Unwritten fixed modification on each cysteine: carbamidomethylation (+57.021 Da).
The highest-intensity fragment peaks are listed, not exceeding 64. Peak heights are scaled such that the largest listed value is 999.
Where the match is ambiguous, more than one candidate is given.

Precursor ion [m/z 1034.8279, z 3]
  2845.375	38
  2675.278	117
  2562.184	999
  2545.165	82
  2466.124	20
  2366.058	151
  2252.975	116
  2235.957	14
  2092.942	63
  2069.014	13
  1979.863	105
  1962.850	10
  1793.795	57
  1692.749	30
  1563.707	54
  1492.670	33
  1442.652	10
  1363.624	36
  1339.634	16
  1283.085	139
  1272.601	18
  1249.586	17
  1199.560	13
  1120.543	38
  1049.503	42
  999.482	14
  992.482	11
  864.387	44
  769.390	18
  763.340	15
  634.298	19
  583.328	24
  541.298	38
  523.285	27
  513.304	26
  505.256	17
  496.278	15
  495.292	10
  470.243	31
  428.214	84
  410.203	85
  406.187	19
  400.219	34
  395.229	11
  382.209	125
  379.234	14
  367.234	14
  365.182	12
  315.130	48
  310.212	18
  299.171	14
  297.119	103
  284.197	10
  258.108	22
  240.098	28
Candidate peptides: {"EQGLIPVLCIGETEAENEAGKTEEVCAR": "99%"}
Monoisotopic mass: 3101.4645 Da; Mass error: -0.9 ppm; Backbone bonds with an ion: 22 of 27; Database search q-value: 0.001; Taxon: Enterobacter cloacae; Observed mass: 3101.462 Da
Marked peaks: 406.187 -> y3 | 505.256 -> y4 | 634.298 -> y5 | 763.340 -> y6 | 864.387 -> y7 | 992.482 -> y8 | 1049.503 -> y9 | 1120.543 -> y10 | 1249.586 -> y11 | 1363.624 -> y12 | 1492.670 -> y13 | 1563.707 -> y14 | 1692.749 -> y15 | 1793.795 -> y16 | 1979.863 -> y18 | 2092.942 -> y19 | 2252.975 -> y20 | 2366.058 -> y21 | 2562.184 -> y23 | 2675.278 -> y24 | 2845.375 -> y26 | 258.108 -> b2 | 315.130 -> b3 | 428.214 -> b4 | 541.298 -> b5 | 1962.850 -> y18-17 | 2235.957 -> y20-17 | 2545.165 -> y23-17 | 240.098 -> b2-18 | 297.119 -> b3-18 | 410.203 -> b4-18 | 523.285 -> b5-18 | 400.219 -> a4 | 513.304 -> a5 | 284.197 -> int. GLI | 299.171 -> int. QGL | 310.212 -> int. IPV | 470.243 -> int. PVLC | 583.328 -> int. PVLCI

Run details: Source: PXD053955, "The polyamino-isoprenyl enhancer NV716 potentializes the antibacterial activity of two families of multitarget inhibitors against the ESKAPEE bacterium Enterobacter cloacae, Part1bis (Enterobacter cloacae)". The biological material was derived from Enterobacter cloacae. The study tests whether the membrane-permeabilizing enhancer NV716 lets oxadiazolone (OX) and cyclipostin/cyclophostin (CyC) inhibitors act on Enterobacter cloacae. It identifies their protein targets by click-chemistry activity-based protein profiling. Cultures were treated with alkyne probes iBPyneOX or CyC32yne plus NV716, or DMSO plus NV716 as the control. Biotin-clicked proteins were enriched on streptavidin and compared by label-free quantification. The peptides come from proteins digested with trypsin. The data come from Q Exactive Plus. Note that fragments of known charge are reported as if singly charged.